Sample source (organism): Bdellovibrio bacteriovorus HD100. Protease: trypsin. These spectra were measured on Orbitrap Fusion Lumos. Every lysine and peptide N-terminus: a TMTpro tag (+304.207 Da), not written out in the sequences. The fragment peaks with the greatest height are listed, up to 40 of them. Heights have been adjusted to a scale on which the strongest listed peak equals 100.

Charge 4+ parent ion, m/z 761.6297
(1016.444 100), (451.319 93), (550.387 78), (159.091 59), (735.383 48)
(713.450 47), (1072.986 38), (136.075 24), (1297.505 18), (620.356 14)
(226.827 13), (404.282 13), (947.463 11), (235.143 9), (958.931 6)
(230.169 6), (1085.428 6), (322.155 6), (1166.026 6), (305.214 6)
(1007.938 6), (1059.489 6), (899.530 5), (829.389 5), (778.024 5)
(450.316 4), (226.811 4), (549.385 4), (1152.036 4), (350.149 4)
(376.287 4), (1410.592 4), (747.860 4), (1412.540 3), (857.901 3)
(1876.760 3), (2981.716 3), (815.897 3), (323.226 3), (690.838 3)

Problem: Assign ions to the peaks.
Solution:
136.075: imm. Y
159.091: imm. W
305.214: intact tag
322.155: WY-28 internal
350.149: WY internal
376.287: a1
404.282: b1
451.319: y1
550.387: y2
620.356: b3
690.838: b9^2
713.450: y3
735.383: b4
747.860: b11^2
829.389: b12^2
857.901: b13^2
899.530: y4
947.463: b6
958.931: b15^2
1007.938: b16-17^2
1016.444: b16^2
1072.986: b17^2
1166.026: b18^2

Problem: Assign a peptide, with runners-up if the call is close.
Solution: VTDDPDYNRGGYGSDDLWYVK, 99%

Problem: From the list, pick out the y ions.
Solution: y1, y2, y3 and y4.

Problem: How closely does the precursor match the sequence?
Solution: The calculated value is m/z 761.6287, and the resulting error is +1.3 ppm.

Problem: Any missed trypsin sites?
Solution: Uncut after R9; total 1.